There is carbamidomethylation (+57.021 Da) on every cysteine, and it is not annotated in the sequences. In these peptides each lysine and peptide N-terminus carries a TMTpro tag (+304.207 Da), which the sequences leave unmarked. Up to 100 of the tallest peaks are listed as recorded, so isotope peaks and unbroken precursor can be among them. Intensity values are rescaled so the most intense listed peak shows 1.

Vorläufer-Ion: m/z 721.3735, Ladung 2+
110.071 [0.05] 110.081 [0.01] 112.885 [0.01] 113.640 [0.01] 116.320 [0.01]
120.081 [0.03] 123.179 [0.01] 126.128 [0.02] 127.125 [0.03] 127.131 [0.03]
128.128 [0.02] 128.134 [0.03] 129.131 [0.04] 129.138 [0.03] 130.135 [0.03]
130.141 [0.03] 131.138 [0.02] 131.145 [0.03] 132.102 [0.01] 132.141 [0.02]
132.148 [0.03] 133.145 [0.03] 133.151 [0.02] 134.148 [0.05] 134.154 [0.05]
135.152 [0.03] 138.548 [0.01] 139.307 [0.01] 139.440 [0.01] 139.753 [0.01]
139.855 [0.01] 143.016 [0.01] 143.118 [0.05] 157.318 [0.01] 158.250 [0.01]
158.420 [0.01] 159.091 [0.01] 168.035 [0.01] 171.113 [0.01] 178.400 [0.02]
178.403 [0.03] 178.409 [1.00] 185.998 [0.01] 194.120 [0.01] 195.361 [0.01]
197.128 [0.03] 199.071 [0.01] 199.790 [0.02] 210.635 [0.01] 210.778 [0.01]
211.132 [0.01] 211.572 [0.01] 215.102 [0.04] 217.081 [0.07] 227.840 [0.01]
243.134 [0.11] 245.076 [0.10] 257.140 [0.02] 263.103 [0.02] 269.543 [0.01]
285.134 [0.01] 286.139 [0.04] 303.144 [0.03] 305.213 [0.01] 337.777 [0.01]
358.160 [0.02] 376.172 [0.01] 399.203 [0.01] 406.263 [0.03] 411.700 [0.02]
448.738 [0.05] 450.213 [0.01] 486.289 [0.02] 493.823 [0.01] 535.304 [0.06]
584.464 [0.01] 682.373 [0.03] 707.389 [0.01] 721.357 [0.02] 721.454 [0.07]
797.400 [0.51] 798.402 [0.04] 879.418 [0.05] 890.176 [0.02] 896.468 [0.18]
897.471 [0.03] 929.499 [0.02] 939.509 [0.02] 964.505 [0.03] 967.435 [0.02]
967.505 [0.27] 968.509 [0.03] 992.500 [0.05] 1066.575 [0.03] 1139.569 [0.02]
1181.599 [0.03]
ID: TEFDVAVDEL
ID confidence: 99%
Modified residues: only the fixed ones | Chemical formula: C58[13C]7H101N11[15N]2O23 | Matched intensity: 48% | Bond coverage: 8 of 9 | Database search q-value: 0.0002 | Source protein: Hexokinase-2 (HK2, P52789) | Species: Homo sapiens | Precursor neutral mass: 1440.732 Da | Cleavage: one end was not made by the enzyme
Matched peaks: 120.081 F immonium | 126.128 tag reporter | 127.125 tag reporter | 127.131 tag reporter | 128.128 tag reporter | 128.134 tag reporter | 129.131 tag reporter | 129.138 tag reporter | 130.135 tag reporter | 130.141 tag reporter | 131.138 tag reporter | 131.145 tag reporter | 132.141 tag reporter | 132.148 tag reporter | 133.145 tag reporter | 133.151 tag reporter | 134.148 tag reporter | 134.154 tag reporter | 135.152 tag reporter | 243.134 y2-H2O | 286.139 int DVA | 305.213 intact tag | 358.160 y3-H2O | 376.172 y3 | 406.263 b1 | 535.304 b2 | 682.373 b3 | 797.400 b4 | 798.402 b4+i | 896.468 b5 | 897.471 b5+i | 939.509 a6 | 967.505 b6 | 968.509 b6+i | 1066.575 b7 | 1181.599 b8

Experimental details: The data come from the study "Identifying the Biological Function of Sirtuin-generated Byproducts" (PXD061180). Sample organism: Homo sapiens. Recorded for this sample: strain: HCT116; material: cell lysate; extract: soluble fraction after 48-58 °C heat gradient; multiplexed treatments: water control, O-acetyl-ADP-ribose, ADP-ribose, nicotinamide, NAD, AMP (1 mM each). For digestion, trypsin was used. The instrument was Orbitrap Fusion Lumos, and the fragmentation method was HCD.